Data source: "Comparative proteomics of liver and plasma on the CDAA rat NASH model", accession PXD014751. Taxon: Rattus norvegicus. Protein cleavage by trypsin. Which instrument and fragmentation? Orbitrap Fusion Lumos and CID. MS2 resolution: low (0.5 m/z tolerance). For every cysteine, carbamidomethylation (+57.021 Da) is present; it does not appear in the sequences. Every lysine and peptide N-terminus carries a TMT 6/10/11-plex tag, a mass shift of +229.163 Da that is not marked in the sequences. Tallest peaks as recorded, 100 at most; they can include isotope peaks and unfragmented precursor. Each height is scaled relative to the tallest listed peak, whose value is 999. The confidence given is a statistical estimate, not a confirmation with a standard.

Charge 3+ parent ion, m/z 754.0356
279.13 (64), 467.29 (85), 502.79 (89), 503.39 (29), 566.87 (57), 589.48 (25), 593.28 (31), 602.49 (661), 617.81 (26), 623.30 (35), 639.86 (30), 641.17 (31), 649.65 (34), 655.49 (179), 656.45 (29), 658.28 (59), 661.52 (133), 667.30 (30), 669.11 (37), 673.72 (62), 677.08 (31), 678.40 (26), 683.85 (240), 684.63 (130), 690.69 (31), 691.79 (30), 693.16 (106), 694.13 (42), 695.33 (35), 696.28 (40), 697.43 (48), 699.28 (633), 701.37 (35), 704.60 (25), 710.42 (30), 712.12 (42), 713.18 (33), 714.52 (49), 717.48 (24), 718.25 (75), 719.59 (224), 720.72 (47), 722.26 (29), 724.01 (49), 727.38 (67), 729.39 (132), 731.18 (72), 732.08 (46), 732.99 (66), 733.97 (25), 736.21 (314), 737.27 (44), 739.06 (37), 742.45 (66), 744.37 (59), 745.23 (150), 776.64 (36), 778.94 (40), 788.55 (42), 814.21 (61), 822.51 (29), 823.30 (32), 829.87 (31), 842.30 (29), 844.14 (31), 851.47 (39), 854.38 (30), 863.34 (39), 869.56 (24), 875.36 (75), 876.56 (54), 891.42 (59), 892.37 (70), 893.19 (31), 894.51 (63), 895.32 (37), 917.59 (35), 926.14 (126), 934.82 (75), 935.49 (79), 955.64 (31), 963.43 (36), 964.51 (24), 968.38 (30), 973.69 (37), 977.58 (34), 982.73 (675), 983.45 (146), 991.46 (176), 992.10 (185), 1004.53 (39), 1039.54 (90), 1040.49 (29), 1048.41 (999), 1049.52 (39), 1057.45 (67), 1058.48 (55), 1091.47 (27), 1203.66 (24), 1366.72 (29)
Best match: AVEFQEAQAYADDNSLLF - probable
Calculated monoisotopic mass: 2259.0898 Da
Error: -2.1 ppm
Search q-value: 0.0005
Precursor neutral mass: 2259.085 Da
Cleavage: one end was not made by the enzyme
Order not shown by the fragments: A1-E6, Q8-A9, D12-L16
Ion assignments: 279.13 (y2) | 467.29 (b6²⁺) | 502.79 (b7²⁺) | 602.49 (b9²⁺) | 655.49 (y12-H2O²⁺) | 683.85 (b10²⁺) | 719.59 (b11²⁺) | 823.30 (y7) | 894.51 (y8) | 895.32 (y8 iso1) | 926.14 (b15-H2O²⁺) | 982.73 (b16-H2O²⁺) | 991.46 (b16²⁺) | 1004.53 (b7) | 1048.41 (b17²⁺) | 1057.45 (y9) | 1058.48 (y9 iso1) | 1203.66 (b9) | 1366.72 (b10)